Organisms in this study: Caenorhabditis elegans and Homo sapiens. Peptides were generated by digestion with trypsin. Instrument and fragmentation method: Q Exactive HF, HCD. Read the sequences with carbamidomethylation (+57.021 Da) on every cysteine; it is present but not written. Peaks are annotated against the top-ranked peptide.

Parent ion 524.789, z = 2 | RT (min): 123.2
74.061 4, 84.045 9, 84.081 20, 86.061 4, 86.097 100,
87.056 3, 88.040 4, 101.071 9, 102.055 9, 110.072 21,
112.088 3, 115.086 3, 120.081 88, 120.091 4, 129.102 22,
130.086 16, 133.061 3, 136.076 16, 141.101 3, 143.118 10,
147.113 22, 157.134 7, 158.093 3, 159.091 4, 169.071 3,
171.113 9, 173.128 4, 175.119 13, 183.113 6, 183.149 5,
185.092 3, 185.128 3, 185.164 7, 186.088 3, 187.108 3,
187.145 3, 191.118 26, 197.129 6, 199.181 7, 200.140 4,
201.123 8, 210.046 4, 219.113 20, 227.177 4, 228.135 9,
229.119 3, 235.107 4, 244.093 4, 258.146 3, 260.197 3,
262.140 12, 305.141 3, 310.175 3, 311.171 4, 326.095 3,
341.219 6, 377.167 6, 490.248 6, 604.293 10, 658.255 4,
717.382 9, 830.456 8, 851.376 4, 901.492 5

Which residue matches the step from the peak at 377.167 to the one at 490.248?
Delta = 113.081; match: leucine or isoleucine (L/I) (residue mass 113.084).

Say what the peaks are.
- y1, 147.113
- y2, 262.140
- y3, 377.167
- y4, 490.248
- y5, 604.293
- y6, 717.382
- y7, 830.456
- y8, 901.492
- b2, 219.113
- y1-H2O, 129.102
- y1-NH3, 130.086
- a2, 191.118
- AL-CO internal, 157.134
- AL internal, 185.128
- LL-CO internal, 199.181
- LN-CO internal, 200.140
- LD-CO internal, 201.123
- LL internal, 227.177
- LN internal, 228.135
- LD internal, 229.119
- LLN internal, 341.219
- imm(K-NH3), 84.081
- imm(L/I), 86.097
- imm(N), 87.056
- imm(D), 88.040
- imm(F), 120.081

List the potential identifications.
FALLNLDDK (confidence 0.99)

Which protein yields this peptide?
K+/Cl-Cotransporter (kcc-2, H2KZC3, Caenorhabditis elegans), residues 704 to 712.